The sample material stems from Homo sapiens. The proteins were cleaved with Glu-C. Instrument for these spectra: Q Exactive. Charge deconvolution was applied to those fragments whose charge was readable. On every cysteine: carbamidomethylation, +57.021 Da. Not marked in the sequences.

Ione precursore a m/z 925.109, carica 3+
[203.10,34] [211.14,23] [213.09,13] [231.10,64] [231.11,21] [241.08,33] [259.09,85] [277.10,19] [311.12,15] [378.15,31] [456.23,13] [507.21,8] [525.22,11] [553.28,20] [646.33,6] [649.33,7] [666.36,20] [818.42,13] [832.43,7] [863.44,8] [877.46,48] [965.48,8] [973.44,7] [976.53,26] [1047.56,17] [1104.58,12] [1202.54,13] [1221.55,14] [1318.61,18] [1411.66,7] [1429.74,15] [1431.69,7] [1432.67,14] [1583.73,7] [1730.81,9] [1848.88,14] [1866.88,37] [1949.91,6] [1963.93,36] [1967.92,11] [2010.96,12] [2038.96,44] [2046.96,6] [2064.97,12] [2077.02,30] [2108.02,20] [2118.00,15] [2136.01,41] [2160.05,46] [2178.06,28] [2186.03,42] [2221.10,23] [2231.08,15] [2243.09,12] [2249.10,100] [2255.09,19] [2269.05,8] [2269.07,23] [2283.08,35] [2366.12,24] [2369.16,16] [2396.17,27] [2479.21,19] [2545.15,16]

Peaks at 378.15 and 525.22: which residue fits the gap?
The gap is 147.07, which matches phenylalanine (F), residue mass 147.07.

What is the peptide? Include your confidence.
IPPPFNPNVAGPDDIRNFDTAFTEE
Confidence: 99%

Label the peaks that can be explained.
2249.10  b21
259.09  y2-H2O
231.10  int(TE)
877.46  b8
2160.05  b20-H2O
203.10  int(TE-CO)
378.15  y3
2077.02  b19
2178.06  b20
2396.17  b22
976.53  b9
2221.10  a21
211.14  b2
666.36  b6
553.28  int(PPPFN)
277.10  y2
2479.21  b23-H2O
1047.56  b10
2545.15  y23-H2O
2231.08  b21-H2O
456.23  int(PPFN)
213.09  int(PD)
1104.58  b11
525.22  y4
507.21  y4-H2O
649.33  b6-NH3
1431.69  b14

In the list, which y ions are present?
y2, y3 and y4.

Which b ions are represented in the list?
b2, b6, b8, b9, b10, b11, b14, b19, b20, b21 and b22.

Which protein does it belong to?
Serine/threonine-protein kinase Sgk3 (SGK3, Q96BR1), residues 432 to 456.